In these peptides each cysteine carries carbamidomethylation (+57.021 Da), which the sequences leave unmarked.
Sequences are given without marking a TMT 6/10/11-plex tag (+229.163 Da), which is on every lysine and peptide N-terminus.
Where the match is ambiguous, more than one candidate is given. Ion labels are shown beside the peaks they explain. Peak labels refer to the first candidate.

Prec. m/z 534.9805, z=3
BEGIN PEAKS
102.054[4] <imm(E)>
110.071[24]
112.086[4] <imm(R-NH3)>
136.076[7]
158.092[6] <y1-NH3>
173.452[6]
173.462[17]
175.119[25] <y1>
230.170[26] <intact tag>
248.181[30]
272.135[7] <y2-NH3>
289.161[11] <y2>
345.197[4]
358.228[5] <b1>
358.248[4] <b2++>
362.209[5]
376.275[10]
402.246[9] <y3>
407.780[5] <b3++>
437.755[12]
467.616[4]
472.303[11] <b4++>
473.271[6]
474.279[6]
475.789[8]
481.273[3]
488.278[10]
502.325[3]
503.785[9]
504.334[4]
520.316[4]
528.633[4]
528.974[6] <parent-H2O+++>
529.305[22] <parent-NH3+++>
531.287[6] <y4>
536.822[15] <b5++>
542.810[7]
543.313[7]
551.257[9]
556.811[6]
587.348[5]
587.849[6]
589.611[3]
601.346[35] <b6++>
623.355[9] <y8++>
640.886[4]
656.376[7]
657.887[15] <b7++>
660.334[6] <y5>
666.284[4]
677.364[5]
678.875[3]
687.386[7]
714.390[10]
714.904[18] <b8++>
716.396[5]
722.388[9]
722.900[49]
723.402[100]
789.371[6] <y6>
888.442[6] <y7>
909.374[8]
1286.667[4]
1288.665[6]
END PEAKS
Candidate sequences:
* QKVEEELNR | 0.99
Calculated monoisotopic mass: 1601.9143 Da | Error: +3.4 ppm | Matched intensity: 37% | Bonds covered: 8 of 8 | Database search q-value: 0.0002 | Taxon: Homo sapiens | Measured neutral mass: 1601.920 Da

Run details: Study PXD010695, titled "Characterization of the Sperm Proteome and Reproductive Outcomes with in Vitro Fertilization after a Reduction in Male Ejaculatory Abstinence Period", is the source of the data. The sample was obtained from Homo sapiens. Experimental condition: material: sperm from semen; clinical group: normal. Peptides were produced with trypsin as the protease. Fragmentation by HCD; spectra measured on Orbitrap Fusion.